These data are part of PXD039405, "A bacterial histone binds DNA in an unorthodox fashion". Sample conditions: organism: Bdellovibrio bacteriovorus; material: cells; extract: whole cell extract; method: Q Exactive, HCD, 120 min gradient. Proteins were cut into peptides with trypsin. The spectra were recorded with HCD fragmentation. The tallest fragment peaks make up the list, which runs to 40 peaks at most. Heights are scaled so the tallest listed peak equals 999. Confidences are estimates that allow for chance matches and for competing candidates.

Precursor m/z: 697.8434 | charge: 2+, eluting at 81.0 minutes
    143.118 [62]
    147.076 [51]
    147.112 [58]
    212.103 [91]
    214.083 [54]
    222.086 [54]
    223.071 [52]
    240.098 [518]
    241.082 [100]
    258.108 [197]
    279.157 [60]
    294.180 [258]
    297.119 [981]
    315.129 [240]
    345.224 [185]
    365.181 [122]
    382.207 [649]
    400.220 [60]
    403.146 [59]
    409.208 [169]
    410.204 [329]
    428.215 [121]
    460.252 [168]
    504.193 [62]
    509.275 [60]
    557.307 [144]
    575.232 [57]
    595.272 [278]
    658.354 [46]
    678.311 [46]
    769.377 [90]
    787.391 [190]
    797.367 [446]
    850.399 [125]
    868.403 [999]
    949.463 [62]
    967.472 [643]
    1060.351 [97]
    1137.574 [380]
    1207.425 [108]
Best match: EQGLVATTGEDFK 99%
Modifications: none
Molecular formula: C60H95N15O23
Calculated mass: 1393.6725 Da
Precursor mass error: -0.2 ppm
Bonds covered: 9 of 12
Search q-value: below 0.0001
Taxon: Bdellovibrio bacteriovorus
Precursor neutral mass: 1393.672 Da
Stretches of unproven order: E1-Q2, G9-E10
Peaks accounted for:
- y1, 147.112
- b2-H2O, 240.098
- b2-NH3, 241.082
- b2, 258.108
- y2, 294.180
- b3-H2O, 297.119
- b3, 315.129
- a4, 400.220
- internal TGED, 403.146
- y3, 409.208
- b4-H2O, 410.204
- b4, 428.215
- b5-H2O, 509.275
- y5, 595.272
- y6-H2O, 678.311
- y7, 797.367
- y8-H2O, 850.399
- y8, 868.403
- y9-H2O, 949.463
- y9, 967.472
- y11, 1137.574